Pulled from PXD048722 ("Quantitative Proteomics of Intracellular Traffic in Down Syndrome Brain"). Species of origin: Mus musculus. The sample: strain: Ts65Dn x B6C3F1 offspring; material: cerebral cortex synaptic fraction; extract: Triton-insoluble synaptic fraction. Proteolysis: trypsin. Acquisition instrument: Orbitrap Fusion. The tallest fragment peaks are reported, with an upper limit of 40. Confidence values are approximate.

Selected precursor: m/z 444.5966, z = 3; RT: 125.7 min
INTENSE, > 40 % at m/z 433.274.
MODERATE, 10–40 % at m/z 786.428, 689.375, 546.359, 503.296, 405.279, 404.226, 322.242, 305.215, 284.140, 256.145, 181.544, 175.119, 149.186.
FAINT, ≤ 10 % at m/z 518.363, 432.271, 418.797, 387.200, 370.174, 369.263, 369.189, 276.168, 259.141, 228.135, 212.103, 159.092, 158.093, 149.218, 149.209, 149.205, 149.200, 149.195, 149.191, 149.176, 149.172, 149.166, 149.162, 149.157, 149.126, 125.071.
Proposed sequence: (+304.21)-QLPWVQTR
ID confidence: 99%
Elemental formula: C55[13C]7H99N15[15N]2O15
Calculated mass: 1330.7682 Da
Precursor error: -0.2 ppm
Cleavages seen: 7 of 7
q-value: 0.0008
Species: Mus musculus
Order not fixed by the main ion series: none
Annotated peaks: 158.093 y1-NH3, 159.092 immonium W, 175.119 y1, 228.135 internal-VQ, 256.145 internal-PW-CO, 259.141 y2-NH3, 276.168 y2, 284.140 internal-PW, 305.215 cleaved tag, 387.200 y3-NH3, 404.226 y3, 405.279 a1, 433.274 b1, 503.296 y4, 518.363 a2, 546.359 b2, 689.375 y5, 786.428 y6